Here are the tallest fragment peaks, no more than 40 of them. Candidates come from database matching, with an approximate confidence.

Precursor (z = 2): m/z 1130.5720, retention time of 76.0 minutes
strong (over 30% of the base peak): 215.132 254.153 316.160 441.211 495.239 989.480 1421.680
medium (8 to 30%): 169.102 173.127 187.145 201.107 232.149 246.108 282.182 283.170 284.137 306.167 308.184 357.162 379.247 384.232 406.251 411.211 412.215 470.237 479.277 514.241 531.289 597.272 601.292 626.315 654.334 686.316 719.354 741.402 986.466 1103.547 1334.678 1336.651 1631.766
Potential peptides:
1. ITVDEPALSMTIGVNTSPMAGR (0.60)
Fragment annotation: y7 at 719.354, y10 at 989.480, y13 at 1334.678, y14 at 1421.680, y5-NH3 at 514.241, a2 at 187.145, internal PAL at 282.182, internal PMAG at 357.162

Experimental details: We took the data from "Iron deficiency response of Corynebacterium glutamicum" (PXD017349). Source organism: Corynebacterium glutamicum ATCC 13032. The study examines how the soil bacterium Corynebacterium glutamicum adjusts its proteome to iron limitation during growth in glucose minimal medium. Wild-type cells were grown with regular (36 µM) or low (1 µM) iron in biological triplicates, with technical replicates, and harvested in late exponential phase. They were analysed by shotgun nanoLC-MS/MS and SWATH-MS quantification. The sample: strain: ATCC 13032; genotype: wild type; material: cells; medium: glucose minimal medium; time: late exponential phase; treatment: regular iron; dose: 36 µM iron. The proteins were cleaved with trypsin. Acquired on TripleTOF 6600.